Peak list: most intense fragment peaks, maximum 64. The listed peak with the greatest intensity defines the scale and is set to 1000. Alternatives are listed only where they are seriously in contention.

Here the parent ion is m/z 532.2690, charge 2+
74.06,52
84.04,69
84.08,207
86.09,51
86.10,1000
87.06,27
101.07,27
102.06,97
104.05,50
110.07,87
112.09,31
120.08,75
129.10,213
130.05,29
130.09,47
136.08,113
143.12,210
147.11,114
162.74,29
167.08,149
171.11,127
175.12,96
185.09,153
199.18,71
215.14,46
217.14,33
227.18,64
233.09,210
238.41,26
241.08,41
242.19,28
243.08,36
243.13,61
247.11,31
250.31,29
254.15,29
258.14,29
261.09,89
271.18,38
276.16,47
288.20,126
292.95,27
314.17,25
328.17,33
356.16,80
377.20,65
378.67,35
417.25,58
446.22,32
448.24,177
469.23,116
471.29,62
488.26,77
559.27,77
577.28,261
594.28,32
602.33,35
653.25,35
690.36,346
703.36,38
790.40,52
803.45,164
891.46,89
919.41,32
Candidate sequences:
1. EMILEATEK [0.99]
Mods: none
Theoretical neutral mass: 1062.5267 Da
Error: -3.1 ppm
Cleavages seen: 7 of 8
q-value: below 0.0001
Protein match: Fumarate hydratase class II (fumC, A0ABM5M0W0)
Residues the ladder does not order: E1-M2
Fragment ions:
74.06,52 = imm. T
84.04,69 = imm. E-18
84.08,207 = imm. K-17
86.09,51 = ?
86.10,1000 = imm. L/I
87.06,27 = ?
101.07,27 = ?
102.06,97 = a1
104.05,50 = imm. M
110.07,87 = ?
112.09,31 = ?
120.08,75 = ?
129.10,213 = y1-18
130.05,29 = ?
130.09,47 = y1-17
136.08,113 = ?
143.12,210 = ?
147.11,114 = y1
162.74,29 = ?
167.08,149 = ?
171.11,127 = ?
175.12,96 = ?
185.09,153 = ?
199.18,71 = int(IL-28)
215.14,46 = int(LE-28)
217.14,33 = ?
227.18,64 = int(IL)
233.09,210 = a2
238.41,26 = ?
241.08,41 = ?
242.19,28 = ?
243.08,36 = b2-18
243.13,61 = int(LE)
247.11,31 = ?
250.31,29 = ?
254.15,29 = ?
258.14,29 = y2-18
261.09,89 = b2
271.18,38 = ?
276.16,47 = y2
288.20,126 = ?
292.95,27 = ?
314.17,25 = ?
328.17,33 = ?
356.16,80 = b3-18
377.20,65 = y3
378.67,35 = ?
417.25,58 = ?
446.22,32 = ?
448.24,177 = y4
469.23,116 = ?
471.29,62 = ?
488.26,77 = ?
559.27,77 = y5-18
577.28,261 = y5
594.28,32 = ?
602.33,35 = ?
653.25,35 = ?
690.36,346 = y6
703.36,38 = ?
790.40,52 = ?
803.45,164 = y7
891.46,89 = ?
919.41,32 = ?

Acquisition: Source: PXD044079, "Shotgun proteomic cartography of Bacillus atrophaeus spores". This sample is of Bacillus atrophaeus ATCC 9372 origin. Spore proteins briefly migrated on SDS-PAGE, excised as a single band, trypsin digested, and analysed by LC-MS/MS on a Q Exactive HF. Protease for the digest: trypsin. Source instrument: Q Exactive HF.